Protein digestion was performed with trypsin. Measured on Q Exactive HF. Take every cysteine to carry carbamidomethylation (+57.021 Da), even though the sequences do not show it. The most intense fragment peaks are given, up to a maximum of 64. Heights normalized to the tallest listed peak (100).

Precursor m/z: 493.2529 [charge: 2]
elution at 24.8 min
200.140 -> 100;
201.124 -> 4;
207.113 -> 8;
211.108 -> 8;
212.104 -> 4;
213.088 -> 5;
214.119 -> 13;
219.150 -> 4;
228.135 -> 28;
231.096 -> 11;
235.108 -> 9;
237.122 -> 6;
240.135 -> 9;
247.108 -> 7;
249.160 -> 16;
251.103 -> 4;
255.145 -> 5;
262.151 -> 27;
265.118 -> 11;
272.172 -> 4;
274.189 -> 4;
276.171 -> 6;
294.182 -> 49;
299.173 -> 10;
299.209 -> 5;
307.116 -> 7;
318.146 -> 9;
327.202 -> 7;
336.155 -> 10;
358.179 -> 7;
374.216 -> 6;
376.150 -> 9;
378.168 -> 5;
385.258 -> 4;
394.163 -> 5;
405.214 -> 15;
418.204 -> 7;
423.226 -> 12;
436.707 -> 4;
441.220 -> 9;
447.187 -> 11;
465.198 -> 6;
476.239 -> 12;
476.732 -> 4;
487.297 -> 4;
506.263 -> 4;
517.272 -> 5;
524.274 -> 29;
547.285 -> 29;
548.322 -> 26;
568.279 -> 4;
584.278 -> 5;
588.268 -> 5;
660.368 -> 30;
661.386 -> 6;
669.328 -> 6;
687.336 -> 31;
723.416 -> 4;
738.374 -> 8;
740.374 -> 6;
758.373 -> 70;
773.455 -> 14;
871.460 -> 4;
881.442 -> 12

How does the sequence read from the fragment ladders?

At charge 2+, a precursor m/z of 493.2529 gives a neutral mass of 984.491 Da.

y ladder from the C-terminus, baseline water + proton = 19.018:
y2 294.182: +275.164 = possibly F + K (order not shown)
y3 423.226: +129.044 = E
y4 524.274: +101.048 = T
y5 687.336: +163.062 = Y
y6 758.373: +71.037 = A
y7 871.460: +113.087 = L/I
Subtracting the last y ion from MH+: 114.04 = N

Reading from the N-terminal end, the b series starts at a proton (1.007):
b2 228.135: +227.128 = possibly A + R, or L/I + N, or Q + V (order not shown)
b3 299.173: +71.038 = A

Result: NLAYTE<gap 275.164>, incomplete where a mass is shown. L is written for L/I.

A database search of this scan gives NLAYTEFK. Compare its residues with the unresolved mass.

275.164: FK, 275.163 by calculation
The whole peptide comes to 984.492 Da, against 984.491 measured.

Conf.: firm
Identified fragments: 200.140 [a(2)], 207.113 [int AY-28], 211.108 [b(2)-17], 213.088 [int TE-18], 228.135 [b(2)], 231.096 [int TE], 235.108 [int AY], 237.122 [int YT-28], 247.108 [int YT-18], 265.118 [int YT], 276.171 [y(2)-18], 294.182 [y(2)], 299.173 [b(3)], 318.146 [int AYT-18], 336.155 [int AYT], 376.150 [int YTE-18], 378.168 [int TEF], 394.163 [int YTE], 405.214 [y(3)-18], 423.226 [y(3)], 465.198 [int AYTE], 506.263 [y(4)-18], 524.274 [y(4)], 669.328 [y(5)-18], 687.336 [y(5)], 758.373 [y(6)], 871.460 [y(7)]